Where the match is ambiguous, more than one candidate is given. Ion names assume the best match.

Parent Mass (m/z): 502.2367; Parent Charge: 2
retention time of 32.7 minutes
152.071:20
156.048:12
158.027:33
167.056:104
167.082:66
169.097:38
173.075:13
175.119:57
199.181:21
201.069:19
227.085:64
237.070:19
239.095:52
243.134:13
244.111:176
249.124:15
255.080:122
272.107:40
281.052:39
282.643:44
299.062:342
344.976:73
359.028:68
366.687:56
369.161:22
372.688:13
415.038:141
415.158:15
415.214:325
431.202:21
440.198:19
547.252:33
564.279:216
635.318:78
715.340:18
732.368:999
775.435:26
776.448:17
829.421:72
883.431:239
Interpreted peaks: 175.119 y1 +R | 564.279 y4 +PYE | 282.643 y4 2+ | 635.318 y5 +A | 732.368 y6 +P | 366.687 y6 2+ | 829.421 y7 +P | 415.214 y7 2+ | 272.107 b2 +C[+71.0371]P | 369.161 b3 +P | 440.198 b4 +A | 547.252 y4-NH3 | 715.340 y6-NH3 | 244.111 a2 | 169.097 int(PA)
Potential peptides:
1) C[+71.0371]PPAPYER	0.90
Modifications: propionamide on C1
Elemental formula: C44H66N12O13S
Monoisotopic mass: 1002.4593 Da
Precursor mass error: -0.5 ppm
Bonds covered: 5 of 7
Protein: NAD(P)/FAD-dependent oxidoreductase (ENJ61_01370, A0A7C5Q7P8)
Neutral mass: 1002.459 Da
Stretches of unproven order: P5-E7

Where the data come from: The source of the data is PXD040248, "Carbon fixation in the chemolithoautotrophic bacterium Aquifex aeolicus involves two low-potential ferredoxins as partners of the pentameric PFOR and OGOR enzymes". The origin of the sample is Aquifex aeolicus. Conditions of this sample: strain: VF5; material: cells; medium: SME mineral medium with H2/CO2 and thiosulfate; time: late exponential phase; extract: soluble fraction. Peptides were produced with trypsin as the protease. Acquisition details: instrument Q Exactive, fragmentation HCD.